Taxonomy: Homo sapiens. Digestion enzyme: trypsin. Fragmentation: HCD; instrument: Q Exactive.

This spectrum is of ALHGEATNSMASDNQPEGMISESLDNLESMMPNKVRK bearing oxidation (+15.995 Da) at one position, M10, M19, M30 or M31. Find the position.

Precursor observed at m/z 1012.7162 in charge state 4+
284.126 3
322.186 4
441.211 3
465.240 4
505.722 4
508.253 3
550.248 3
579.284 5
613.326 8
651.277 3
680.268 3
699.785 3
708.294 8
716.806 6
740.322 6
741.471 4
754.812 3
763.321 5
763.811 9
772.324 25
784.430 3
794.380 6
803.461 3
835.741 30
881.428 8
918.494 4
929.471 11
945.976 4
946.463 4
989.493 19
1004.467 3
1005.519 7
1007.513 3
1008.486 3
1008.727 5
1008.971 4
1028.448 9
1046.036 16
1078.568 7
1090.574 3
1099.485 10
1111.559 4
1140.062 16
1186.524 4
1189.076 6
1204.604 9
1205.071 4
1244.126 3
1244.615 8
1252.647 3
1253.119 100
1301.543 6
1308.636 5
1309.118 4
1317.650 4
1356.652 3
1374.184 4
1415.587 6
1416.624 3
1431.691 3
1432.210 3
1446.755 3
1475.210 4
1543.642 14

Looking at b(15)++ at 772.324, y(22)+++ at 835.741 and y(22)++ at 1253.119, the match is with M10, not with M19. When tested against b(15)++ at 772.324, y(22)+++ at 835.741 and y(22)++ at 1253.119, the placement at M10 holds and the placement at M30 does not. b(15)++ at 772.324, y(22)+++ at 835.741 and y(22)++ at 1253.119 will fit M10 but will not fit M31. The modified residue is M10: ALHGEATNSM[Oxidation]ASDNQPEGMISESLDNLESMMPNKVRK.

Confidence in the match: 99%
Peak identities:
741.471 y(6)+
1090.574 y(9)+
1446.755 y(12)+
945.976 y(16)++
989.493 y(17)++
1046.036 y(18)++
1111.559 y(19)++
1140.062 y(20)++
1204.604 y(21)++
1253.119 y(22)++
835.741 y(22)+++
1374.184 y(24)++
1431.691 y(25)++
1475.210 y(26)++
322.186 b(3)+
508.253 b(5)+
579.284 b(6)+
794.380 b(8)+
881.428 b(9)+
441.211 b(9)++
1028.448 b(10)+
1099.485 b(11)+
550.248 b(11)++
1186.524 b(12)+
1301.543 b(13)+
651.277 b(13)++
1415.587 b(14)+
708.294 b(14)++
1543.642 b(15)+
772.324 b(15)++
1244.126 y(22)-H2O++
1244.615 y(22)-NH3++
1308.636 y(23)-NH3++
505.722 b(10)-H2O++
699.785 b(14)-NH3++
763.321 b(15)-H2O++
763.811 b(15)-NH3++
284.126 int(PEG)